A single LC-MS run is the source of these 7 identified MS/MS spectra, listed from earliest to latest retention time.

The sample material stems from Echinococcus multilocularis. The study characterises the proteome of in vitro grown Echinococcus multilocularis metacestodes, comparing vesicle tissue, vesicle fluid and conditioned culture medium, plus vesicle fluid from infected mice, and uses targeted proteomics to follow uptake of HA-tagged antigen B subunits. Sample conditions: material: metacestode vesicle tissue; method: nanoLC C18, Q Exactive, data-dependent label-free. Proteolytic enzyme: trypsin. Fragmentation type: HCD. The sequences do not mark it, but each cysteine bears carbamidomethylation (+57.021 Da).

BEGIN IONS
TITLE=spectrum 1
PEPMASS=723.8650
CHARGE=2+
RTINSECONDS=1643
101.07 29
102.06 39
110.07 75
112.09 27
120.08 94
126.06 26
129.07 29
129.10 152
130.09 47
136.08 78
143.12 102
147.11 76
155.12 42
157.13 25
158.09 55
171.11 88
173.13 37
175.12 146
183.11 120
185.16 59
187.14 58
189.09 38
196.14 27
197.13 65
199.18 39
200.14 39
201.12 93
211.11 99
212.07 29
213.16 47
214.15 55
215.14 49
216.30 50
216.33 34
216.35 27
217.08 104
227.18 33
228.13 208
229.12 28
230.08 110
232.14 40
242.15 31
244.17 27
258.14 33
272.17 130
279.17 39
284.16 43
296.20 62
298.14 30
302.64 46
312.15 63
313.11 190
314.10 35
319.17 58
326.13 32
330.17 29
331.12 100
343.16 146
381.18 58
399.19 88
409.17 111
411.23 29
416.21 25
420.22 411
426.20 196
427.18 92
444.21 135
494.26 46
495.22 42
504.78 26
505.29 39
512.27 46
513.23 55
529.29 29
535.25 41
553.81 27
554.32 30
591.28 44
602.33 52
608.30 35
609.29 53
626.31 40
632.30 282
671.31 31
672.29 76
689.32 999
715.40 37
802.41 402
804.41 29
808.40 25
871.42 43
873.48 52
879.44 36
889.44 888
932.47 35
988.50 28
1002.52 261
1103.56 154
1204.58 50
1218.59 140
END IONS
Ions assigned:
* 175.12 = y1
* 232.14 = y2
* 319.17 = y3
* 420.22 = y4
* 535.25 = y5
* 632.30 = y6
* 689.32 = y7
* 802.41 = y8
* 889.44 = y9
* 1002.52 = y10
* 1103.56 = y11
* 1218.59 = y12
* 228.13 = b2
* 343.16 = b3
* 444.21 = b4
* 158.09 = y1-17
* 671.31 = y7-18
* 672.29 = y7-17
* 871.42 = y9-18
* 211.11 = b2-17
* 326.13 = b3-17
* 426.20 = b4-18
* 427.18 = b4-17
* 626.31 = b6-18
* 200.14 = a2
* 416.21 = a4
* 143.12 = int LG-28
* 171.11 = int LG
* 173.13 = int LS-28
* 183.11 = int LS-18
* 187.14 = int TL-28
* 189.09 = int TS
* 197.13 = int TL-18
* 201.12 = int LS
* 215.14 = int TL
* 217.08 = int DT
* 230.08 = int ND
* 258.14 = int SLG
* 312.15 = int DTL-18
* 313.11 = int NDT-18
* 330.17 = int DTL
* 331.12 = int NDT
* 112.09 = Imm-R-17
What it could be:
1. LNDTLSLGPDTSGR with an M+1 precursor	high, 99%
Calculated monoisotopic mass: 1444.7158 Da
Bonds covered: 12 of 13
Taxon: Echinococcus multilocularis

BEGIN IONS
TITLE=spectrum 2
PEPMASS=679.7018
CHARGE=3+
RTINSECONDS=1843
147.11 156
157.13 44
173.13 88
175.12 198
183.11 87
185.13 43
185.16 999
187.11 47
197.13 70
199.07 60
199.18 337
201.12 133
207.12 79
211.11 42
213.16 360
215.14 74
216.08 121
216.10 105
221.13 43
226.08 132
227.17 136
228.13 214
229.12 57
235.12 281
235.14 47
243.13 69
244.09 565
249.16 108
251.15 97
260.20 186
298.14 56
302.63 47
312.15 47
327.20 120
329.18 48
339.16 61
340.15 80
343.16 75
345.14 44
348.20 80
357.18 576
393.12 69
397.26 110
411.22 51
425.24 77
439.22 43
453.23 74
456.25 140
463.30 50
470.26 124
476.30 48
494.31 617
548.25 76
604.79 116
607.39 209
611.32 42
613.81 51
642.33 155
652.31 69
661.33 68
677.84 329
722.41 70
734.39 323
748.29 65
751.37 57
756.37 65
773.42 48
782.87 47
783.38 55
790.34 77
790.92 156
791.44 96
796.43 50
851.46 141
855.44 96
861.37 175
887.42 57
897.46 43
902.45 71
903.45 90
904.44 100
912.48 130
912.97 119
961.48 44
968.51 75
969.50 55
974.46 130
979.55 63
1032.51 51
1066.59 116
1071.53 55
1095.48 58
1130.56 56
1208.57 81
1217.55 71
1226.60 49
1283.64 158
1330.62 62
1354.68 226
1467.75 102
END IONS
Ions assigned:
* 147.11 = y1
* 260.20 = y2
* 397.26 = y3
* 494.31 = y4
* 607.39 = y5
* 722.41 = y6
* 851.46 = y7
* 979.55 = y8
* 1066.59 = y9
* 613.81 = y10(2+)
* 1283.64 = y11
* 642.33 = y11(2+)
* 1354.68 = y12
* 677.84 = y12(2+)
* 1467.75 = y13
* 734.39 = y13(2+)
* 790.92 = y14(2+)
* 855.44 = y15(2+)
* 912.48 = y16(2+)
* 213.16 = b2
* 327.20 = b3
* 456.25 = b4
* 476.30 = y4-18
* 439.22 = b4-17
* 185.16 = a2
* 157.13 = int IA-28
* 185.13 = int IA
* 199.18 = int II-28
* 201.12 = int DI-28
* 207.12 = int PH-28
* 215.14 = int EI-28
* 216.10 = int NE-28
* 226.08 = int NE-18
* 227.17 = int II
* 228.13 = int LN
* 229.12 = int DI
* 235.12 = int PH
* 243.13 = int EI
* 244.09 = int NE
* 251.15 = int HL
* 339.16 = int LNE-18
* 348.20 = int IPH
* 357.18 = int LNE
* 470.26 = int LNEI
What it could be:
1. VLNEIIAGCSKEDIPHLK with an M+1 precursor	high, 99%
Calculated monoisotopic mass: 2035.0772 Da
Bonds covered: 16 of 17
Taxon: Echinococcus multilocularis

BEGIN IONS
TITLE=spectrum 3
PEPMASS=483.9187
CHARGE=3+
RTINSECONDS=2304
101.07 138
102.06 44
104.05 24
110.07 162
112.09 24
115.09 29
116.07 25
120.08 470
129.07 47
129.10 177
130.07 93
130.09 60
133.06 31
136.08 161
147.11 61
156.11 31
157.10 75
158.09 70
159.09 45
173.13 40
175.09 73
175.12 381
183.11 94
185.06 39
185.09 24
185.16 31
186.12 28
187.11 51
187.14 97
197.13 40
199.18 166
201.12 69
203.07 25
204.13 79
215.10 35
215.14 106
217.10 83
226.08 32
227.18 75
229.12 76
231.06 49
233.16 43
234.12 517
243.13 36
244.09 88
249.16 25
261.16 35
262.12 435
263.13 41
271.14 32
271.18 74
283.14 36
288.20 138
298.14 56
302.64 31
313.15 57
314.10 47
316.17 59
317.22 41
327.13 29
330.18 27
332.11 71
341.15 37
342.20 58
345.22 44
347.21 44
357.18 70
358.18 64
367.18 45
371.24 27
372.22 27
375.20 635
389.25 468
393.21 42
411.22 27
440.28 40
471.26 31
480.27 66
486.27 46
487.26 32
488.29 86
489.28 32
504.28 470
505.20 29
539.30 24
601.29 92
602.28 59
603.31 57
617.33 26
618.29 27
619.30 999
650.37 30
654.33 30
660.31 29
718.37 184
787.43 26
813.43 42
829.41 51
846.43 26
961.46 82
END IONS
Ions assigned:
* 175.12 = y1
* 288.20 = y2
* 389.25 = y3
* 504.28 = y4
* 619.30 = y5
* 718.37 = y6
* 846.43 = y7
* 961.46 = y8
* 262.12 = b2
* 375.20 = b3
* 488.29 = b4
* 603.31 = b5
* 158.09 = y1-17
* 271.18 = y2-17
* 371.24 = y3-18
* 372.22 = y3-17
* 186.12 = y3-18(2+)
* 486.27 = y4-18
* 601.29 = y5-18
* 829.41 = y7-17
* 358.18 = b3-17
* 471.26 = b4-17
* 234.12 = a2
* 347.21 = a3
* 187.11 = int VD-28
* 187.14 = int TL-28
* 197.13 = int TL-18
* 199.18 = int II-28
* 201.12 = int ID-28
* 203.07 = int DD-28
* 215.10 = int VD
* 215.14 = int TL
* 227.18 = int II
* 229.12 = int ID
* 231.06 = int DD
* 233.16 = int FI-28
* 244.09 = int DQ
* 261.16 = int FI
* 314.10 = int DDT-18
* 332.11 = int DDT
* 342.20 = int IID
* 101.07 = Imm-Q
* 112.09 = Imm-R-17
* 120.08 = Imm-F
What it could be:
1. NFIIDQVDDTLR with an M+1 precursor	high, 99%
Calculated monoisotopic mass: 1447.7307 Da
Bonds covered: 10 of 11
Taxon: Echinococcus multilocularis

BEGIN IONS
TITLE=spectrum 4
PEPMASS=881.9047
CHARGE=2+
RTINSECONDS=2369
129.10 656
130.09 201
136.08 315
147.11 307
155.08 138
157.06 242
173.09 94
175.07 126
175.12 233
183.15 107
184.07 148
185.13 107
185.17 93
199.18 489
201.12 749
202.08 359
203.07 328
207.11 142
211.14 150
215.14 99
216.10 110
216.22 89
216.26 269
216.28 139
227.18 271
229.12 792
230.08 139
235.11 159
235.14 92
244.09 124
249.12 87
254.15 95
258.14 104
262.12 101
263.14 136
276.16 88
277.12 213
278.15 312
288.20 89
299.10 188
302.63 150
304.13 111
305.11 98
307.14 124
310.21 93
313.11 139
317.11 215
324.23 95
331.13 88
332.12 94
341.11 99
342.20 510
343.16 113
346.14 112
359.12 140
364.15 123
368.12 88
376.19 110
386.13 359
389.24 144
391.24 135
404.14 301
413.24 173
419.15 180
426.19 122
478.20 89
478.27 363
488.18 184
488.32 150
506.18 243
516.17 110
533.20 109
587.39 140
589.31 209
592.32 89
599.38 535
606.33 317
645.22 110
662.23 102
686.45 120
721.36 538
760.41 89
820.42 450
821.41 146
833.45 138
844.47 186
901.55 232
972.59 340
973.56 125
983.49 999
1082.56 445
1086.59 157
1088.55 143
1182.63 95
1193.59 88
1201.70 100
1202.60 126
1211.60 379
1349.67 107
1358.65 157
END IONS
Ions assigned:
* 147.11 = y1
* 278.15 = y2
* 391.24 = y3
* 478.27 = y4
* 606.33 = y5
* 721.36 = y6
* 820.42 = y7
* 983.49 = y8
* 1082.56 = y9
* 1211.60 = y10
* 1358.65 = y11
* 203.07 = b2
* 317.11 = b3
* 404.14 = b4
* 129.10 = y1-18
* 130.09 = y1-17
* 589.31 = y5-17
* 1193.59 = y10-18
* 299.10 = b3-18
* 386.13 = b4-18
* 533.20 = b5-18
* 175.07 = a2
* 343.16 = int VDQ
* 346.14 = int SFE-18
* 364.15 = int SFE
* 376.19 = int FEV
* 478.20 = int NSFE
* 136.08 = Imm-Y
What it could be:
1. SDNSFEVYVDQSLMK with an M+1 precursor	high, 99%
Calculated monoisotopic mass: 1760.7927 Da
Bonds covered: 13 of 14
Taxon: Echinococcus multilocularis

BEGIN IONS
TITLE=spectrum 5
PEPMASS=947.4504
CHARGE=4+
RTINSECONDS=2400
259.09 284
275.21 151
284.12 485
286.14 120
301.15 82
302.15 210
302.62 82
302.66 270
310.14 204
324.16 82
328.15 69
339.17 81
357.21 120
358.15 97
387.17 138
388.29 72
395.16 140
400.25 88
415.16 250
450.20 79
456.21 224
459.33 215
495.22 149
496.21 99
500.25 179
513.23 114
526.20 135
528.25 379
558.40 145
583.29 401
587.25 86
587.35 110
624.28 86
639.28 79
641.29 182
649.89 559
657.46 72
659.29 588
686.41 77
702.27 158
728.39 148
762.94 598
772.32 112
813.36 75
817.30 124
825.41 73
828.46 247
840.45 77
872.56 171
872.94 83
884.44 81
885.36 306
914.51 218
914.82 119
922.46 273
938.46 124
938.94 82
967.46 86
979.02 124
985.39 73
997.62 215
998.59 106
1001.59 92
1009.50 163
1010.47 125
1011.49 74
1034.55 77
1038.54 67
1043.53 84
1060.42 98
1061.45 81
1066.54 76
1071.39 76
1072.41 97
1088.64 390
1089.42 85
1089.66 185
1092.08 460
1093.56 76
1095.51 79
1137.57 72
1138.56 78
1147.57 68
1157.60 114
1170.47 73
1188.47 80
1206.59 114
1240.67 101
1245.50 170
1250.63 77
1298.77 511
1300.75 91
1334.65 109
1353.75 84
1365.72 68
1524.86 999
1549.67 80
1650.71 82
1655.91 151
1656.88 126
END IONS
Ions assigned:
* 275.21 = y2
* 388.29 = y3
* 459.33 = y4
* 558.40 = y5
* 657.46 = y6
* 872.56 = y8
* 1001.59 = y9
* 1088.64 = y10
* 1298.77 = y12
* 649.89 = y12(2+)
* 1524.86 = y14
* 762.94 = y14(2+)
* 1655.91 = y15
* 828.46 = y15(2+)
* 979.02 = y18(2+)
* 1043.53 = y19(2+)
* 1092.08 = y20(2+)
* 728.39 = y20(3+)
* 513.23 = b5
* 641.29 = b6
* 772.32 = b7
* 1089.42 = b10
* 1188.47 = b11
* 1245.50 = b12
* 1034.55 = y19-18(2+)
* 1147.57 = y21-18(2+)
* 495.22 = b5-18
* 1071.39 = b10-18
* 1170.47 = b11-18
* 284.12 = int PEG
* 286.14 = int GVE
* 302.15 = int GML
* 310.14 = int PTE-18
* 324.16 = int PEP
* 328.15 = int PTE
* 358.15 = int MPE
* 415.16 = int PEGM
* 456.21 = int PTEQ
* 528.25 = int PEGML
* 587.25 = int PTEQM
* 659.29 = int PEGMLM
* 702.27 = int PTEQMD
What it could be:
1. ANPTEQMDDSVGVEEPEGMLMPEPISESQVVALKK with an M+2 precursor	fairly high, 90%
Calculated monoisotopic mass: 3783.7893 Da
Bonds covered: 20 of 34
Taxon: Echinococcus multilocularis

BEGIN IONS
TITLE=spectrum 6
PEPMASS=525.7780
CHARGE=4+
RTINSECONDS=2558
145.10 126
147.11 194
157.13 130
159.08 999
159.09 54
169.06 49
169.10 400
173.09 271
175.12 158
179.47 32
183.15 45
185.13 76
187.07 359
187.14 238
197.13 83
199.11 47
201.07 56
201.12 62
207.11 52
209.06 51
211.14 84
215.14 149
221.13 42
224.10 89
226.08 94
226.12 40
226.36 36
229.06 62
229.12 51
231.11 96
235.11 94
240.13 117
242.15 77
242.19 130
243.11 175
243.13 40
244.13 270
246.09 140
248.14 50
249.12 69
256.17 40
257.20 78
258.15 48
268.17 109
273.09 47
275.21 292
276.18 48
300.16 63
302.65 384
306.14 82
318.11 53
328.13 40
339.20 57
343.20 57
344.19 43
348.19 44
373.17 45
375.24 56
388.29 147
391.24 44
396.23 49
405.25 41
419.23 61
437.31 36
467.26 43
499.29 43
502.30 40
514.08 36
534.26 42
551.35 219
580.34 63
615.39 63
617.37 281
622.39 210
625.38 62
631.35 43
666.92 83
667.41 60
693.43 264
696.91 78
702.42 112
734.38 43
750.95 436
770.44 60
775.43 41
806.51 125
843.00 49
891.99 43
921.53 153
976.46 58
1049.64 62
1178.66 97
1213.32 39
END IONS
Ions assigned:
* 147.11 = y1
* 275.21 = y2
* 388.29 = y3
* 551.35 = y4
* 276.18 = y4(2+)
* 622.39 = y5
* 693.43 = y6
* 806.51 = y7
* 921.53 = y8
* 1049.64 = y9
* 1178.66 = y10
* 696.91 = y12(2+)
* 770.44 = y13(2+)
* 187.07 = b2
* 318.11 = b3
* 257.20 = y2-18
* 169.06 = b2-18
* 159.08 = a2
* 256.17 = int IAA
* 300.16 = int DIA
* 306.14 = int AAY
* 348.19 = int AYL
* 405.25 = int YLK
* 419.23 = int IAAY
What it could be:
1. DAMNQFTIEKDIAAYLKK with an M+1 precursor	high, 98%
Calculated monoisotopic mass: 2098.0769 Da
Bonds covered: 14 of 17
Taxon: Echinococcus multilocularis

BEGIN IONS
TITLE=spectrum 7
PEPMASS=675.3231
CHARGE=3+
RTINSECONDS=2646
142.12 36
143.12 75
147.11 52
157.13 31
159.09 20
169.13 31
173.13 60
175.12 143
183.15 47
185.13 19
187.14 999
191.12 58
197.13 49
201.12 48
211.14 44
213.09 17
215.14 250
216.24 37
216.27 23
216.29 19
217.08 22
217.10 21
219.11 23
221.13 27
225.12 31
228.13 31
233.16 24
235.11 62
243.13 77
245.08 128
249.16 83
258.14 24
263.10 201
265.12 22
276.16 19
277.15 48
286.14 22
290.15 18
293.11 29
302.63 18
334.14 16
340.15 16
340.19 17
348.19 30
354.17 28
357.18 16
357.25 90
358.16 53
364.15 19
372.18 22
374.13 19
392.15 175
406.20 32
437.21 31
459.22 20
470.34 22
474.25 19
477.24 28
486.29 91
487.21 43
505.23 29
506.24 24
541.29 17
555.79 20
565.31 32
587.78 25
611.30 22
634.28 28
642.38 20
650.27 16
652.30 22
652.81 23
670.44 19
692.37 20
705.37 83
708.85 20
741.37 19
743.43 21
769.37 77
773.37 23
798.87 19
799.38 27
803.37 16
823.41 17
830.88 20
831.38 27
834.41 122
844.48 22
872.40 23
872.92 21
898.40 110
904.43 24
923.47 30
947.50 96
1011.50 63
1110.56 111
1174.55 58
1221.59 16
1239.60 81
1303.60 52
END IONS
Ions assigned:
* 175.12 = y1
* 290.15 = y2
* 437.21 = y3
* 219.11 = y3(2+)
* 565.31 = y4
* 769.37 = y6
* 898.40 = y7
* 1011.50 = y8
* 1174.55 = y9
* 587.78 = y9(2+)
* 1303.60 = y10
* 652.30 = y10(2+)
* 708.85 = y11(2+)
* 830.88 = y13(2+)
* 215.14 = b2
* 477.24 = b4
* 705.37 = y6-64
* 834.41 = y7-64
* 947.50 = y8-64
* 1110.56 = y9-64
* 555.79 = y9-64(2+)
* 1239.60 = y10-64
* 197.13 = b2-18
* 459.22 = b4-18
* 187.14 = a2
* 340.15 = int DEI-18
* 354.17 = int EIE-18
* 358.16 = int DEI
* 372.18 = int EIE
* 374.13 = int FDE-18
* 392.15 = int FDE
* 406.20 = int IEY
* 487.21 = int DEIE
* 505.23 = int LFDE
* 652.81 = y10(2+) 13C
* 831.38 = y13(2+) 13C
What it could be:
1. TLFDEIEYIEGM(ox)KFDR with an M+2 precursor	high, 99%
Calculated monoisotopic mass: 2020.9452 Da
Bonds covered: 13 of 15
Taxon: Echinococcus multilocularis